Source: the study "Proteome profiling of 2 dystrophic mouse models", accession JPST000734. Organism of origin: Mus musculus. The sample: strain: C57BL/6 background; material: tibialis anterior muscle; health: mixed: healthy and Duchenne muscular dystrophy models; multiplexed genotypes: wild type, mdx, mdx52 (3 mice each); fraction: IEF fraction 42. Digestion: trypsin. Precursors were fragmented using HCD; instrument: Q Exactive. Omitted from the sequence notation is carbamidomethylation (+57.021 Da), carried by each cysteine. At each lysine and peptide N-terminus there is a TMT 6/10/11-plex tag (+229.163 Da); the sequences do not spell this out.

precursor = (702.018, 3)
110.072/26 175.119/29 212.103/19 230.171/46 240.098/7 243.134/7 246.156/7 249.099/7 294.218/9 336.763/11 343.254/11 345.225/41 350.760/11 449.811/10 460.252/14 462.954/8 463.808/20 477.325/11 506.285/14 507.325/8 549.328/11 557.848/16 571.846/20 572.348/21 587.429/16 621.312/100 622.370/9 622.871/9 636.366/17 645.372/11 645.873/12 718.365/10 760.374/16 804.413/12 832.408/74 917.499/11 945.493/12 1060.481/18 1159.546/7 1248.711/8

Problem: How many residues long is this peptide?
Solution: Peptide length = 16 residues.

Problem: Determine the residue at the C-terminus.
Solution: The residue is arginine (R).

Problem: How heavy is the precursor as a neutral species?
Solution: Neutral mass = 3 × (m/z − 1.00728) = 2103.032 Da.

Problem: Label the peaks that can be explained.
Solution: 175.119 [y1 +R], 246.156 [y2 +A], 345.225 [y3 +V], 460.252 [y4 +D], 760.374 [y6 +HY], 1060.481 [y9 +GNE], 1159.546 [y10 +V], 343.254 [b1 +I], 506.285 [b2 +M(+31.99)], 621.312 [b3 +D], 718.365 [b4 +P], 832.408 [b5 +N], 945.493 [b6 +I], 804.413 [a5], 917.499 [a6], 212.103 [internal PN], 110.072 [imm H], 230.171 [tag ion]

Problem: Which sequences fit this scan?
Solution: IM(+31.99)DPNIVGNEHYDVAR
Match confidence: 90%

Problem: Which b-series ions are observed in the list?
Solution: b1, b2, b3, b4, b5 and b6.

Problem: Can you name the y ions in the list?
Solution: y1, y2, y3, y4, y6, y9 and y10.

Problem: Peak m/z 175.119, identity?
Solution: Ion y1 is the peak at m/z 175.119: the last residue (R), charge 1+.

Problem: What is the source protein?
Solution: ATP synthase F(1) complex catalytic subunit beta, mitochondrial (Atp5f1b, P56480), residues 407 to 422.